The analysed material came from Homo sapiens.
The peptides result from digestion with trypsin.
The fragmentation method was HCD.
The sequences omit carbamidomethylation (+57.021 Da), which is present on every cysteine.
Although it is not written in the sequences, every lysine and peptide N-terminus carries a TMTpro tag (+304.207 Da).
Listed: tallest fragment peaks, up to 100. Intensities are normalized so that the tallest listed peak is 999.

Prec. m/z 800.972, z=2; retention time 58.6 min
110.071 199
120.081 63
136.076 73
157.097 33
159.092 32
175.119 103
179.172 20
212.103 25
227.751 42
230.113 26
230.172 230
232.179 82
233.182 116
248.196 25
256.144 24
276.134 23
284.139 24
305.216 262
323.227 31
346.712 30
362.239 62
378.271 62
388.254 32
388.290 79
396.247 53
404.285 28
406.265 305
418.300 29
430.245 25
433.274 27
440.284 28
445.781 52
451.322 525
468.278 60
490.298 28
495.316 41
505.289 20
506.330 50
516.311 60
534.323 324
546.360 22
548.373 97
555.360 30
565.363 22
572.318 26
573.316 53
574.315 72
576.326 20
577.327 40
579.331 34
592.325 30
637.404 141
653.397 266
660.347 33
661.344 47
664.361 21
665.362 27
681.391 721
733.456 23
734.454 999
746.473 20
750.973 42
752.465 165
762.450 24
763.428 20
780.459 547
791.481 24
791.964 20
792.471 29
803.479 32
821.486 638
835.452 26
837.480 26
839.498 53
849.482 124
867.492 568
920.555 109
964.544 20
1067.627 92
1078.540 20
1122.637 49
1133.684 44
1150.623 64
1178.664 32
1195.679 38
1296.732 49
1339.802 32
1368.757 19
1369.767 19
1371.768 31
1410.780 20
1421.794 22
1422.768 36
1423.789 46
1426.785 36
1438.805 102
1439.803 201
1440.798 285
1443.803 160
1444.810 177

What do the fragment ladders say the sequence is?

The 2+ precursor ion, m/z 800.972, has neutral mass 1599.929 Da.

The y series is read from the C-terminus and starts from water plus a proton (19.018):
y1 451.322: +432.304 = K(+304.21)
y2 637.404: +186.082 = W
y3 734.454: +97.050 = P
y4 821.486: +87.032 = S
y5 920.555: +99.069 = V
y6 1067.627: +147.072 = F
y7 1195.679: +128.052 = Q
End of the y ladder to MH+: 405.26 = T with the terminal +304.21

Stepping through the b ions from the N-terminus, beginning from a proton (1.007):
b1 406.265: +405.258 = T with the terminal +304.21
b2 534.323: +128.058 = Q
b3 681.391: +147.068 = F
b4 780.459: +99.068 = V
b5 867.492: +87.033 = S
b6 964.544: +97.052 = P
b7 1150.623: +186.079 = W
From the end of the b ladder to the whole peptide (MH+, less water): 432.30 = K(+304.21)

TQFVSPWK, calculated mass 1599.927 Da, is the peptide that was matched.

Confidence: 0.99
Peak labels: 120.081 imm F, 159.092 imm W, 256.144 int PW-CO, 276.134 int QF, 284.139 int PW, 305.216 whole tag, 378.271 a(1), 406.265 b(1), 451.322 y(1), 506.330 a(2), 516.311 b(2)-H2O, 534.323 b(2), 637.404 y(2), 653.397 a(3), 664.361 b(3)-NH3, 681.391 b(3), 734.454 y(3), 752.465 a(4), 762.450 b(4)-H2O, 763.428 b(4)-NH3, 780.459 b(4), 791.964 p-H2O++, 792.471 p-H2O++ M+1, 803.479 y(4)-H2O, 821.486 y(4), 839.498 a(5), 849.482 b(5)-H2O, 867.492 b(5), 920.555 y(5), 964.544 b(6), 1067.627 y(6), 1122.637 a(7), 1150.623 b(7), 1178.664 y(7)-NH3, 1195.679 y(7)